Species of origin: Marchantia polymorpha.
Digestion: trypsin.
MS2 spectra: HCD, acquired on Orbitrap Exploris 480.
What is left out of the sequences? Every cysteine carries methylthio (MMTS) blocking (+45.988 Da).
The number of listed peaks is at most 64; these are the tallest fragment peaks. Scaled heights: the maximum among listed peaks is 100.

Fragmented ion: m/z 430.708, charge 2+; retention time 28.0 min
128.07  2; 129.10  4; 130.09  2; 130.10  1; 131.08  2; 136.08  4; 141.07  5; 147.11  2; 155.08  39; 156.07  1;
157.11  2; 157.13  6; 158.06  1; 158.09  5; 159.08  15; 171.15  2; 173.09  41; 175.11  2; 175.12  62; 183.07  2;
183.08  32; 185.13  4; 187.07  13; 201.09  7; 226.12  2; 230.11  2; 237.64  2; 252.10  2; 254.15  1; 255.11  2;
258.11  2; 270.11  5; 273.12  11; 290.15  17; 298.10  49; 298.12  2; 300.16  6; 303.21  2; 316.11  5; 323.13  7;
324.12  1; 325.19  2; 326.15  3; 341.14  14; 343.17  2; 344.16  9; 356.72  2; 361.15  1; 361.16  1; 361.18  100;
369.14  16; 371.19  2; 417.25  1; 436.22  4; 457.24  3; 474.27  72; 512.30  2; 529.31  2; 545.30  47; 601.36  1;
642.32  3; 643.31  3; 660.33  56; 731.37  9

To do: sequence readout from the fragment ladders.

Converting the precursor at m/z 430.708 (2+) to neutral mass gives 859.401 Da.

From the C-terminus, the y series, with water plus one proton (19.018) as its origin:
y1 175.12: +156.10 = R
y2 290.15: +115.03 = D
y3 361.18: +71.03 = A
y4 474.27: +113.09 = L/I
y5 545.30: +71.03 = A
y6 660.33: +115.03 = D
y7 731.37: +71.04 = A
Gap between the last y ion and the whole peptide (MH+): 129.04 = E

Start at 1.007 (a proton) and follow the b series from the N-terminus:
b2 201.09: +200.08 = a gap (could be A + E, in either order)
b3 316.11: +115.02 = D

Peptide matched to the spectrum: EADALADR, computed mass 859.404 Da. The ladders do not distinguish L from I.

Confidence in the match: firm
Fragment matches: 157.11 [y1-H2O+], 157.13 [int. AL-CO], 158.09 [y1-NH3+], 159.08 [int. AD-CO], 173.09 [a2+], 175.12 [y1+], 183.08 [b2-H2O+], 185.13 [int. AL], 187.07 [int. AD], 201.09 [b2+], 237.64 [y4++], 258.11 [int. ADA], 273.12 [y2-NH3+], 290.15 [y2+], 298.10 [b3-H2O+], 300.16 [int. DAL], 316.11 [b3+], 343.17 [y3-H2O+], 344.16 [y3-NH3+], 361.18 [y3+], 369.14 [b4-H2O+], 371.19 [int. ADAL], 457.24 [y4-NH3+], 474.27 [y4+], 545.30 [y5+], 642.32 [y6-H2O+], 643.31 [y6-NH3+], 660.33 [y6+], 731.37 [y7+]